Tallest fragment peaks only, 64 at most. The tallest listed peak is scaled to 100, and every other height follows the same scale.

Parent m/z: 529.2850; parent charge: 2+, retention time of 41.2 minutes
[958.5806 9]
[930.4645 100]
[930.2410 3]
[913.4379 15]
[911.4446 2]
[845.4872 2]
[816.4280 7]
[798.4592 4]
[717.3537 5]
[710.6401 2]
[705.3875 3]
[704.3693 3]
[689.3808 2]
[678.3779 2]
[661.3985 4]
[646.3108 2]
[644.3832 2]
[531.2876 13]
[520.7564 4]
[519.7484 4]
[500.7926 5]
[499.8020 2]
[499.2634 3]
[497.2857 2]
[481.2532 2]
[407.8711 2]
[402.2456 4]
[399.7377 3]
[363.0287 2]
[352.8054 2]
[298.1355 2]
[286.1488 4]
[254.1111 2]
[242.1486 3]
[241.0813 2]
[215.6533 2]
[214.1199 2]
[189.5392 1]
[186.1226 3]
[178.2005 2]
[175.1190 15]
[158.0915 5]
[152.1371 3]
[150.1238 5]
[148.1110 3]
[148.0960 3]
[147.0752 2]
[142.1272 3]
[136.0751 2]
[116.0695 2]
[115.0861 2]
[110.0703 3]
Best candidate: (+28.03)-VNVADEVQR
Estimated confidence: 90%
Modifications: dimethylation on the N-terminus; Precursor mass error: -0.9 ppm; Explained intensity: 63%; Bonds covered: 7 of 8; Measured neutral mass: 1056.555 Da
Fragment ions: 158.09 y1-NH3, 175.12 y1, 186.12 internal NV-CO, 214.12 internal NV, 242.15 b2, 286.15 y2-NH3, 402.25 y3, 531.29 y4, 646.31 y5, 717.35 y6, 816.43 y7, 913.44 y8-NH3, 930.46 y8

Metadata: The sample comes from Mus musculus. Conditions of this sample: strain: C57BL/6; material: primary cortical neurons (embryonic, 7 days in vitro); medium: neurobasal medium with B27; extract: N-terminal peptide enrichment (TAILS); fraction: fraction 1. The digesting enzyme was trypsin. The mass spectrometer used was LTQ Orbitrap, with HCD as the fragmentation method.